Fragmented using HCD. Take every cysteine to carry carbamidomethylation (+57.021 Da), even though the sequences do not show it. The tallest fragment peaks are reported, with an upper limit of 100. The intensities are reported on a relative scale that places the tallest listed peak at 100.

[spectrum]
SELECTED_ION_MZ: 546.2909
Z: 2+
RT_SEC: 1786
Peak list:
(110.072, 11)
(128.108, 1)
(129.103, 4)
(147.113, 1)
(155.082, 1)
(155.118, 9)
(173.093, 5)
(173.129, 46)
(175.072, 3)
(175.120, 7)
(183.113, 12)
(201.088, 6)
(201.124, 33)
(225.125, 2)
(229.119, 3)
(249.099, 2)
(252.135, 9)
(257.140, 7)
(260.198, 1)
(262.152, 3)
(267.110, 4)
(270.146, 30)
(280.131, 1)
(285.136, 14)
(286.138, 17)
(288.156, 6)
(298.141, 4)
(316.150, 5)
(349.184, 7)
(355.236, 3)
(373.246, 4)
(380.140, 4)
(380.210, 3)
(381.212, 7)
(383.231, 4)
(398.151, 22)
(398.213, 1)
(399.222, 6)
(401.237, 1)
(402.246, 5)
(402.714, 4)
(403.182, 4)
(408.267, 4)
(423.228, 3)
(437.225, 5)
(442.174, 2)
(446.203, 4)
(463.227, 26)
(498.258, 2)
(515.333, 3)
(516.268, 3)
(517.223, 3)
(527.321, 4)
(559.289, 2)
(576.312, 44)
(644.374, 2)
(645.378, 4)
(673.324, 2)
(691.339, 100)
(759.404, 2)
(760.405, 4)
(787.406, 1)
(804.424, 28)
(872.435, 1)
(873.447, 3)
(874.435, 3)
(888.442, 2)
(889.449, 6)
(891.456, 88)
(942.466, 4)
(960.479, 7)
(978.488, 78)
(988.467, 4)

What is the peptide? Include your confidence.
ISSIDINSSR
Assignment confidence: 99%

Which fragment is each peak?
m/z 173.129: a2+
m/z 175.072: internal SS
m/z 175.120: y1+
m/z 183.113: b2-H2O+
m/z 201.124: b2+
m/z 229.119: internal ID
m/z 262.152: y2+
m/z 270.146: b3-H2O+
m/z 288.156: b3+
m/z 298.141: internal SID-H2O
m/z 316.150: internal SID
m/z 349.184: y3+
m/z 373.246: a4+
m/z 383.231: b4-H2O+
m/z 401.237: b4+
m/z 402.714: y7++
m/z 403.182: internal SSID
m/z 437.225: y8-H2O++
m/z 446.203: y4-NH3+
m/z 463.227: y4+
m/z 498.258: b5-H2O+
m/z 516.268: b5+
m/z 559.289: y5-NH3+
m/z 576.312: y5+
m/z 673.324: y6-H2O+
m/z 691.339: y6+
m/z 804.424: y7+
m/z 873.447: y8-H2O+
m/z 874.435: y8-NH3+
m/z 891.456: y8+
m/z 960.479: y9-H2O+
m/z 978.488: y9+

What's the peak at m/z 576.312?
Peak m/z 576.312 -> y5+: the last 5 residues (INSSR), charge 1+.